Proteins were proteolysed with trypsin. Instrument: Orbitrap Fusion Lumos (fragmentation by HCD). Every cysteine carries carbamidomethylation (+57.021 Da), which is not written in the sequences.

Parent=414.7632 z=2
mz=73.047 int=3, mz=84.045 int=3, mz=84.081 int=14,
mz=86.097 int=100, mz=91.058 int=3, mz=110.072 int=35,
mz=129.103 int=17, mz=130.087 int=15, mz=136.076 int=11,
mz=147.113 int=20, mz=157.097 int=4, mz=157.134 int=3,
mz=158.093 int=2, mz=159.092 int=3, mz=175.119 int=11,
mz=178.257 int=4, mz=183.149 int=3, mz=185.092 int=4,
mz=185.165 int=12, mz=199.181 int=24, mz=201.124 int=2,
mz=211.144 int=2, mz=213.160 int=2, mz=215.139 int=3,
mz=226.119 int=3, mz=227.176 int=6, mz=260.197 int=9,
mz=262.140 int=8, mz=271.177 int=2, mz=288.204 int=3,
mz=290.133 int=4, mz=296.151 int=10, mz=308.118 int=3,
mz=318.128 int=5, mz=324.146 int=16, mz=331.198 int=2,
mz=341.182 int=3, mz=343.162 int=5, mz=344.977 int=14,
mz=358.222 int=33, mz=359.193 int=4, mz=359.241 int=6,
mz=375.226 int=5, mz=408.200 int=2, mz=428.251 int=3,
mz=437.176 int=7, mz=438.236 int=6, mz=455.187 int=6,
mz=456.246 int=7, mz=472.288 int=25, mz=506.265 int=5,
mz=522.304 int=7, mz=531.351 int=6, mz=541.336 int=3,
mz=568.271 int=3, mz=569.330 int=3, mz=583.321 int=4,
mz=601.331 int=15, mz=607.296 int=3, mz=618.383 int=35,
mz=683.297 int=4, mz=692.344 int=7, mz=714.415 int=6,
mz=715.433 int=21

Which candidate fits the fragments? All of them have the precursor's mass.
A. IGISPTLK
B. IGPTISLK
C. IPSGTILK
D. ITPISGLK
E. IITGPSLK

C = IPSGTILK.

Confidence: near certain
What each peak is: y1 at 147.113, y2 at 260.197, y5 at 531.351, y6 at 618.383, y7 at 715.433, y7^2 at 358.222, b2 at 211.144, b5 at 456.246, b6 at 569.330, y1-H2O at 129.103, y1-NH3 at 130.087, b5-H2O at 438.236, a2 at 183.149, a5 at 428.251, a6 at 541.336, int. PS-CO at 157.097, int. PS at 185.092, int. IL-CO at 199.181, int. TI at 215.139, int. IL at 227.176, int. PSGT at 343.162, int. SGTI at 359.193, immonium K-NH3 at 84.081, immonium L/I at 86.097